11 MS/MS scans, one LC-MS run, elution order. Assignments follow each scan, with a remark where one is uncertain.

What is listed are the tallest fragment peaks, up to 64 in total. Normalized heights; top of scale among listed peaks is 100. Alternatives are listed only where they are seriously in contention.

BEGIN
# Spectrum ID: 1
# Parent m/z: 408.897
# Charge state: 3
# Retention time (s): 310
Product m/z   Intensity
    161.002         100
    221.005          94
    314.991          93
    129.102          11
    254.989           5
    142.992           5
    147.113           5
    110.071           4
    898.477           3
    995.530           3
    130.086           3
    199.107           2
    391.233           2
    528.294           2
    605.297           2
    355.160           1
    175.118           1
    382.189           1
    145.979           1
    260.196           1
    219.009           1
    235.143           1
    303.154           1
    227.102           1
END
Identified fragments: 129.10 [y1-H2O]; 147.11 [y1]; 110.07 [H immonium]; 898.48 [y7]; 995.53 [y8]; 130.09 [y1-NH3]; 391.23 [y3]; 528.29 [y4]; 260.20 [y2]
Peptide call: KTPEQLHMLK
Estimated confidence: probable
Mods: none; Formula: C54H93N15O15S; Monoisotopic mass: 1223.6696 Da; Matched intensity: 10%; Order not shown by the fragments: K1-T2, E4-L6

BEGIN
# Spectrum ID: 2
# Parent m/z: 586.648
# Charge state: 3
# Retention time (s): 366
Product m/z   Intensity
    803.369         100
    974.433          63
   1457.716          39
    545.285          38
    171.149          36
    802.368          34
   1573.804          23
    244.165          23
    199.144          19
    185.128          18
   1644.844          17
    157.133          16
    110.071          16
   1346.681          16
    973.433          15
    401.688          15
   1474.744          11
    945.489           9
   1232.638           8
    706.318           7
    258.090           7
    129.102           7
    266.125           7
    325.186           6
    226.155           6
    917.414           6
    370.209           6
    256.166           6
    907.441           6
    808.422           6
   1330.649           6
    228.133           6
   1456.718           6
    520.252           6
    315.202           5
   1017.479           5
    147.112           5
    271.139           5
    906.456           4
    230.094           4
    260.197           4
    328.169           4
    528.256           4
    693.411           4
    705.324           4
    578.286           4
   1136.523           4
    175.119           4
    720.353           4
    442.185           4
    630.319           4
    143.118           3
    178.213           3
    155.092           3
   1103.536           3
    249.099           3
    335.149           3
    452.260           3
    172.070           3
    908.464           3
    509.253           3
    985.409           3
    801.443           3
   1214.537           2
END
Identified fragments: 1457.72 [y13-NH3]; 1573.80 [y14]; 244.17 [y2]; 185.13 [b2]; 1644.84 [y15]; 157.13 [a2]; 110.07 [H immonium]; 1346.68 [y12]; 1474.74 [y13]; 945.49 [y8]; 1232.64 [y11]; 129.10 [y1-H2O]; 226.16 [y2-H2O]; 1456.72 [y13-H2O]; 315.20 [y3]; 147.11 [y1]; 452.26 [y4]
Peptide call: LAVQNSSLHDIQHAPK
Estimated confidence: secure
Mods: none; Formula: C76H124N24O24; Monoisotopic mass: 1756.9220 Da; Matched intensity: 32%; Order not shown by the fragments: S6-L8, H9-Q12

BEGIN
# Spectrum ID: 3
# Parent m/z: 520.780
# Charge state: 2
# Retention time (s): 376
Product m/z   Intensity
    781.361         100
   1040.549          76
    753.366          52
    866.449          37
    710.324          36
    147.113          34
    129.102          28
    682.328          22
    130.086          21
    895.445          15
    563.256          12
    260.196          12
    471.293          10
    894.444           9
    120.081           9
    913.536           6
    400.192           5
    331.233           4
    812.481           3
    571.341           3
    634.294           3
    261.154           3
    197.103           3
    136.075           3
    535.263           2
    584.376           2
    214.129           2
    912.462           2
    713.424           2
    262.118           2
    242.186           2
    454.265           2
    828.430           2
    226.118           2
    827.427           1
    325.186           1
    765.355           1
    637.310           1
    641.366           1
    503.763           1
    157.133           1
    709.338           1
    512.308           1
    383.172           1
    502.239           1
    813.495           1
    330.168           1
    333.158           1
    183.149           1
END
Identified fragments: 781.36 [b7]; 1040.55 [parent]; 753.37 [a7]; 866.45 [a8]; 710.32 [b6]; 147.11 [y1]; 129.10 [y1-H2O]; 682.33 [a6]; 130.09 [y1-NH3]; 563.26 [b5]; 260.20 [y2]; 894.44 [b8]; 120.08 [F immonium]; 400.19 [b4]; 331.23 [y3]; 197.10 [b2-NH3]; 136.08 [Y immonium]; 535.26 [a5]; 214.13 [b2]; 242.19 [y2-H2O]; 827.43 [y7]; 641.37 [y5]
Peptide call: GRGEYFAIK
Estimated confidence: secure
Mods: none; Formula: C48H73N13O13; Monoisotopic mass: 1039.5451 Da; Matched intensity: 87%; Order not shown by the fragments: G1-R2, G3-E4

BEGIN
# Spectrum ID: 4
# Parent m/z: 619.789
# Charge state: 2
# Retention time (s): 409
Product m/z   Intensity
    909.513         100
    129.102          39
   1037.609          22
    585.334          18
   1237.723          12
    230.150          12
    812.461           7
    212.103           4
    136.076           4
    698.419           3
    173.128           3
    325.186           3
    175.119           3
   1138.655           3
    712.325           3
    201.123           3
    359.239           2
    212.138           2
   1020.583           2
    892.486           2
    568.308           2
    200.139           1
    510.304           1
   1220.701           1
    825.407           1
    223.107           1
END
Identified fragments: 129.10 [y1-H2O]; 136.08 [Y immonium]; 712.33 [y6]; 825.41 [y7]; 223.11 [a2]
Peptide call: YSYISYSNNK
Estimated confidence: uncertain

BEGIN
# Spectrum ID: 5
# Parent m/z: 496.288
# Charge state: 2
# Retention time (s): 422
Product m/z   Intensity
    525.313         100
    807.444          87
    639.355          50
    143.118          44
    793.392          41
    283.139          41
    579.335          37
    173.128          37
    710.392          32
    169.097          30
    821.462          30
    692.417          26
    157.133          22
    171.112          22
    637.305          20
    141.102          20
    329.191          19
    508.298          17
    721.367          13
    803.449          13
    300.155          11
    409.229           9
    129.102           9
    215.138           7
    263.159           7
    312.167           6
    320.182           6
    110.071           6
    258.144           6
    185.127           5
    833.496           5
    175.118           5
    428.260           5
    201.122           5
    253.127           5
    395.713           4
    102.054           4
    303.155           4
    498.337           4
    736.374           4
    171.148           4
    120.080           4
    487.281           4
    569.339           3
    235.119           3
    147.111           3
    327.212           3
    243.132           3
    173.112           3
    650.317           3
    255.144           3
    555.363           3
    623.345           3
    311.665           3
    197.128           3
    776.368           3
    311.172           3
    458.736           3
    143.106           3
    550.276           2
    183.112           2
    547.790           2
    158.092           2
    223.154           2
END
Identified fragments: 525.31 [y5]; 807.44 [y8]; 639.36 [y6]; 283.14 [internal-PAN]; 710.39 [y7]; 169.10 [internal-PA]; 157.13 [a2]; 141.10 [internal-PA-CO]; 329.19 [y3]; 263.16 [y5++]; 312.17 [y3-NH3]; 320.18 [y6++]; 185.13 [b2]; 175.12 [y1]; 428.26 [y4]; 395.71 [y8-NH3++]; 487.28 [parent-H2O++]; 311.67 [y6-NH3++]; 197.13 [internal-PV]; 311.17 [internal-NPV]; 158.09 [y1-NH3]
Peptide call: ALPANPVPGR
Estimated confidence: secure
Mods: none; Formula: C44H74N14O12; Monoisotopic mass: 990.5611 Da; Matched intensity: 51%; Order not shown by the fragments: A1-L2, P8-G9

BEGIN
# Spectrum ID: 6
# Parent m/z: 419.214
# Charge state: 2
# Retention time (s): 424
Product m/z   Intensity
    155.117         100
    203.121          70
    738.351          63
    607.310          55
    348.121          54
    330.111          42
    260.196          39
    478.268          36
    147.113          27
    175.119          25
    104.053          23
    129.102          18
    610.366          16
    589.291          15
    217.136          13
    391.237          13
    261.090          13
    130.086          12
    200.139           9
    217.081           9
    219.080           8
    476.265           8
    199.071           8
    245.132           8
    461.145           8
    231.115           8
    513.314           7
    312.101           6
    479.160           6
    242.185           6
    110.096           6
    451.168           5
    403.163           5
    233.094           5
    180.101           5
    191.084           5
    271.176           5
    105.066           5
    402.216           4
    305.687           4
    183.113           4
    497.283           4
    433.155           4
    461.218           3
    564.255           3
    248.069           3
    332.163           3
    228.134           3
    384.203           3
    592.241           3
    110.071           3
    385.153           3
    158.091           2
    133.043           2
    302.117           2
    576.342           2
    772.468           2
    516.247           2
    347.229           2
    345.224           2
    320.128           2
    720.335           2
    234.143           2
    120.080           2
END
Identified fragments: 203.12 [a2]; 738.35 [y6]; 607.31 [y5]; 348.12 [internal-MES]; 330.11 [internal-MES-H2O]; 260.20 [y2]; 478.27 [y4]; 147.11 [y1]; 104.05 [M immonium]; 129.10 [y1-H2O]; 217.14 [internal-ML-CO]; 391.24 [y3]; 261.09 [internal-ME]; 130.09 [y1-NH3]; 217.08 [internal-ES]; 219.08 [internal-SM]; 199.07 [internal-ES-H2O]; 245.13 [internal-ML]; 231.12 [b2]; 479.16 [internal-MESM]; 242.19 [y2-H2O]; 233.09 [internal-ME-CO]; 191.08 [internal-SM-CO]; 332.16 [a3]; 720.34 [y6-H2O]
Peptide call: VMESMLK
Estimated confidence: secure
Mods: none; Formula: C35H64N8O11S2; Monoisotopic mass: 836.4136 Da; Matched intensity: 65%; Order not shown by the fragments: none

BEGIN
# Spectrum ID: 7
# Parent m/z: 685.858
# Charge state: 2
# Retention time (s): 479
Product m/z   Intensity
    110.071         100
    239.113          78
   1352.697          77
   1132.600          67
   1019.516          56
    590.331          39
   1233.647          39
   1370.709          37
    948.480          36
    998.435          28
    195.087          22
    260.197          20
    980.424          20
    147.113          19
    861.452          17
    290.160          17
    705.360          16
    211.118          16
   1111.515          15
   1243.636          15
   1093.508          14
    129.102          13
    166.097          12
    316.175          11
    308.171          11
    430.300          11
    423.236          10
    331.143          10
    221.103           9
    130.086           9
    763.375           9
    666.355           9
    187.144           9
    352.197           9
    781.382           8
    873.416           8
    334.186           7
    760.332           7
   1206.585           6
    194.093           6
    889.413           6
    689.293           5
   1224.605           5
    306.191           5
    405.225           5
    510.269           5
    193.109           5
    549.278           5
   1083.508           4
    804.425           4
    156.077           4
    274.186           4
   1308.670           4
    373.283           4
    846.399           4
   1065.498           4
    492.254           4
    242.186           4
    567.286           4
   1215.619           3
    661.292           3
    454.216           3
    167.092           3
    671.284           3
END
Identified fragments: 110.07 [H immonium]; 239.11 [b2]; 1132.60 [y11]; 1019.52 [y10]; 590.33 [y5]; 1233.65 [y12]; 1370.71 [parent]; 948.48 [y9]; 998.44 [b10]; 260.20 [y2]; 980.42 [b10-H2O]; 147.11 [y1]; 861.45 [y8]; 705.36 [y6]; 211.12 [a2]; 1111.52 [b11]; 1093.51 [b11-H2O]; 129.10 [y1-H2O]; 430.30 [y4]; 423.24 [b4]; 331.14 [internal-C(cam)GL]; 221.10 [b2-H2O]; 130.09 [y1-NH3]; 763.38 [b8-H2O]; 666.36 [b7]; 352.20 [b3]; 781.38 [b8]; 334.19 [b3-H2O]; 1206.59 [b12-H2O]; 1224.61 [b12]; 405.23 [b4-H2O]; 510.27 [b5]; 549.28 [b6-H2O]; 804.43 [y7]; 373.28 [y3]; 492.25 [b5-H2O]; 242.19 [y2-H2O]; 567.29 [b6]
Peptide call: HTIASGVDC(cam)GLLK
Estimated confidence: secure
Mods: carbamidomethylation on C9; Formula: C58H99N17O19S; Monoisotopic mass: 1369.7024 Da; Matched intensity: 75%; Order not shown by the fragments: none

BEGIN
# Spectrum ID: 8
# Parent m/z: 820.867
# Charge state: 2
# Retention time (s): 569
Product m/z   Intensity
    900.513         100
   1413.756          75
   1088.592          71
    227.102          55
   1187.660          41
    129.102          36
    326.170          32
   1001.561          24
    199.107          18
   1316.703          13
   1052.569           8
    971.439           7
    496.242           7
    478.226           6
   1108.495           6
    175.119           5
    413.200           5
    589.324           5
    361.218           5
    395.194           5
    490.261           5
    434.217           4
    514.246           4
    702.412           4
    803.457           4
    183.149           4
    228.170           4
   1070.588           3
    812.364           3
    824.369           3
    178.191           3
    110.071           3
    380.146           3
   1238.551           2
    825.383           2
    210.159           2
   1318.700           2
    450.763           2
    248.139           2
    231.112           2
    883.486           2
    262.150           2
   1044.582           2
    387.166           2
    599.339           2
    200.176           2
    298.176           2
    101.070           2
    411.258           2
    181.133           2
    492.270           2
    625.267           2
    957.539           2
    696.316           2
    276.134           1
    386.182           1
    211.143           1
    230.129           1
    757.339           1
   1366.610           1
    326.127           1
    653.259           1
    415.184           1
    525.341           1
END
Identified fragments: 971.44 [y7]; 1108.50 [y8]; 175.12 [y1]; 434.22 [y3]; 824.37 [y6]; 110.07 [H immonium]; 248.14 [a2]; 387.17 [b3-NH3]; 101.07 [a1]; 696.32 [y5]; 276.13 [b2]; 386.18 [b3-H2O]
Peptide call: QFQEHFQFDVC(cam)R
Estimated confidence: probable
Mods: carbamidomethylation on C11; Formula: C73H101N21O21S; Monoisotopic mass: 1639.7202 Da; Matched intensity: 6%; Order not shown by the fragments: Q1-F2, Q3-E4, F8-D9, V10-C11

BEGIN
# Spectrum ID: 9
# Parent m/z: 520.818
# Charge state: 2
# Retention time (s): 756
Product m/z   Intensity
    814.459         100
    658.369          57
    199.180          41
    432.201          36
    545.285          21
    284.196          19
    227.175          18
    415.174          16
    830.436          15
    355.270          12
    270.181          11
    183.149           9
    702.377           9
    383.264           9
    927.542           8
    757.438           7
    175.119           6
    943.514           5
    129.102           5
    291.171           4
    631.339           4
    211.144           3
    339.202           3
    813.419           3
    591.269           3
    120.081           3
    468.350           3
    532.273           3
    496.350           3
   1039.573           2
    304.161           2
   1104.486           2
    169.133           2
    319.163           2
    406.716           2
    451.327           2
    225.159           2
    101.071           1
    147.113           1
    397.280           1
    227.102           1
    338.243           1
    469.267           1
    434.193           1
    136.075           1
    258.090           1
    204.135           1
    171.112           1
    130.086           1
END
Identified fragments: 814.46 [y7]; 658.37 [y5]; 199.18 [a2]; 432.20 [y3]; 545.29 [y4]; 284.20 [b3]; 227.18 [b2]; 415.17 [y3-NH3]; 355.27 [a4]; 270.18 [internal-LGV]; 183.15 [internal-IP-CO]; 383.26 [b4]; 927.54 [y8]; 757.44 [y6]; 175.12 [y1]; 211.14 [internal-IP]; 468.35 [a5]; 496.35 [b5]; 258.09 [internal-PC(cam)]; 171.11 [internal-LG]
Peptide call: LLGVLIPC(cam)R
Estimated confidence: secure
Mods: carbamidomethylation on C8; Formula: C47H85N13O11S; Monoisotopic mass: 1039.6212 Da; Matched intensity: 82%; Order not shown by the fragments: P7-C8

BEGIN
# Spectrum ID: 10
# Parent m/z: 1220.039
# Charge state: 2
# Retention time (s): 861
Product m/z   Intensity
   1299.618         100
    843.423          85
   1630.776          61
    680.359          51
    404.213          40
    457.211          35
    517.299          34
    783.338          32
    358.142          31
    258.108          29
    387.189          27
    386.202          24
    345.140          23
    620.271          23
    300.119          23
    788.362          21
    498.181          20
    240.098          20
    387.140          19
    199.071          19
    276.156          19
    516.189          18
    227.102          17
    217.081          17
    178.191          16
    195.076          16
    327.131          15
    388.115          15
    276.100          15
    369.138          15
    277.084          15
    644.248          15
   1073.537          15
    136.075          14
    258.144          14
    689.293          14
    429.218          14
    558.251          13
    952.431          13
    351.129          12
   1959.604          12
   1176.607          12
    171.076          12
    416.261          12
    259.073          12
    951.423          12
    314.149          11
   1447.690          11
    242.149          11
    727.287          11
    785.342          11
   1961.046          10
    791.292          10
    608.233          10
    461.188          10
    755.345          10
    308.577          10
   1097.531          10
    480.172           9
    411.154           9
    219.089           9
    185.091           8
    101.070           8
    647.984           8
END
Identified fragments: 1299.62 [y10]; 843.42 [y6]; 1630.78 [y13]; 680.36 [y5]; 404.21 [y3]; 457.21 [internal-PEMV]; 517.30 [y4]; 783.34 [internal-PEMVYY]; 358.14 [internal-PEM]; 258.11 [internal-EQ]; 387.19 [y3-NH3]; 386.20 [y3-H2O]; 345.14 [internal-SEQ]; 620.27 [internal-PEMVY]; 300.12 [b3-H2O]; 240.10 [internal-EQ-H2O]; 199.07 [b2-H2O]; 276.16 [y2]; 516.19 [b5-H2O]; 227.10 [internal-PE]; 217.08 [b2]; 327.13 [internal-YY]; 276.10 [internal-QM(ox)]; 644.25 [b6-H2O]; 1073.54 [y8]; 136.08 [Y immonium]; 258.14 [y2-H2O]; 689.29 [internal-PSFPEM]; 558.25 [internal-PSFPE]; 242.15 [internal-IQ]; 791.29 [b7-H2O]; 185.09 [internal-PS]; 101.07 [Q immonium]
Peptide call: ESTSEQM(ox)PSFPEMVYYIQEK
Estimated confidence: probable
Mods: oxidation on M7; Formula: C107H159N23O38S2; Monoisotopic mass: 2438.0658 Da; Matched intensity: 70%; Order not shown by the fragments: E1-S2, T3-M7, P8-F10, P11-E12, M13-V14, E19-K20

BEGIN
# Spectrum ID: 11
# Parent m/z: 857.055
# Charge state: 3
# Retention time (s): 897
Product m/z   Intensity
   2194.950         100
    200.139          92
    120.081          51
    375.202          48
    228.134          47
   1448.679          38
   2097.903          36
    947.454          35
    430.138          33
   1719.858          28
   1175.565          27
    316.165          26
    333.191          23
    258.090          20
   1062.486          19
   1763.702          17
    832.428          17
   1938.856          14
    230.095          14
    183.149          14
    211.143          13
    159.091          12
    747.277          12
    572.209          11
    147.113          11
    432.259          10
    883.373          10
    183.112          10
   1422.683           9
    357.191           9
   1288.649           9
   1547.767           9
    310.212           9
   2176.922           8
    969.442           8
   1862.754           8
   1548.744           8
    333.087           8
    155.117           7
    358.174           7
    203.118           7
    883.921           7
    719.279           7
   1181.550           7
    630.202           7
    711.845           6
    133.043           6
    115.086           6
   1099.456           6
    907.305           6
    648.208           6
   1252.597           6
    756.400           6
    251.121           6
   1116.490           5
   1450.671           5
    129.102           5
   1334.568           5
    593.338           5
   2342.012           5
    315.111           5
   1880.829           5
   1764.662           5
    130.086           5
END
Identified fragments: 2194.95 [y18]; 200.14 [a2]; 120.08 [F immonium]; 375.20 [b3]; 228.13 [b2]; 1448.68 [y11]; 2097.90 [y17]; 947.45 [y7]; 430.14 [internal-PC(cam)GD]; 1175.57 [y9]; 316.17 [y2-NH3]; 333.19 [y2]; 258.09 [internal-PC(cam)]; 1062.49 [y8]; 832.43 [y6]; 230.10 [internal-PC(cam)-CO]; 159.09 [W immonium]; 147.11 [y1]; 432.26 [y3]; 357.19 [b3-H2O]; 1288.65 [y10]; 2176.92 [y18-H2O]; 969.44 [y16++]; 333.09 [internal-C(cam)GD]; 358.17 [b3-NH3]; 133.04 [C(cam) immonium]; 648.21 [internal-PC(cam)GDSM]; 129.10 [y1-H2O]; 2342.01 [y19]; 315.11 [internal-PC(cam)G]; 130.09 [y1-NH3]
Peptide call: NLFPC(cam)GDSMVC(cam)IIDDREDVWK
Estimated confidence: secure
Mods: carbamidomethylation on C5 and carbamidomethylation on C11; Formula: C110H169N29O36S3; Monoisotopic mass: 2568.1447 Da; Matched intensity: 72%; Order not shown by the fragments: N1-L2, G6-V10, R16-D18

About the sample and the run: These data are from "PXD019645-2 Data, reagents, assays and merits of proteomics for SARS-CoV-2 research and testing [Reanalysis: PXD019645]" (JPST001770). The sample was digested using trypsin. The peptides were measured on Orbitrap Fusion Lumos.